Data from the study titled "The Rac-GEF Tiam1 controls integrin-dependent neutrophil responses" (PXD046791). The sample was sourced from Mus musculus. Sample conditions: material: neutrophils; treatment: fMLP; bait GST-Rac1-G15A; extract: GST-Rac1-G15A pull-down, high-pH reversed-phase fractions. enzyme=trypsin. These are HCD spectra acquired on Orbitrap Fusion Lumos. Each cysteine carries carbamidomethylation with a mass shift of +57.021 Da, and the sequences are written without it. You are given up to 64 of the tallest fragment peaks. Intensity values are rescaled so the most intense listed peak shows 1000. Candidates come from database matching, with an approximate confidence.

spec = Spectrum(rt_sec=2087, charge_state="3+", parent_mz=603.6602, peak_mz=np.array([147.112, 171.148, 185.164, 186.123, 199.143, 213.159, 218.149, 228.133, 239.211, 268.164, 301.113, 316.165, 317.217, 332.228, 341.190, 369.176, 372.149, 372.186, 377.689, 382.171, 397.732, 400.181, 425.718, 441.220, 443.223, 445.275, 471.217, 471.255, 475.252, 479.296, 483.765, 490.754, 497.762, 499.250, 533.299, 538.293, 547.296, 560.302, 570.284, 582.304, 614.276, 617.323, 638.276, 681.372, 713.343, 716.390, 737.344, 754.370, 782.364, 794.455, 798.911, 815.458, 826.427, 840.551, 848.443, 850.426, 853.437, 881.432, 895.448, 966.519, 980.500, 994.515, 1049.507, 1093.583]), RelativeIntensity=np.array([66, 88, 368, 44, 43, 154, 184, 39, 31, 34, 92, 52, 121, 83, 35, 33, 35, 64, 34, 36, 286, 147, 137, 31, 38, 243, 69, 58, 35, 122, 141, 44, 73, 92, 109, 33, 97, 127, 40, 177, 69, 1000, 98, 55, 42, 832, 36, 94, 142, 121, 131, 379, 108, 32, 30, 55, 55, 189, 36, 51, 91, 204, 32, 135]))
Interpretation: none found
Neutral mass: 1807.959 Da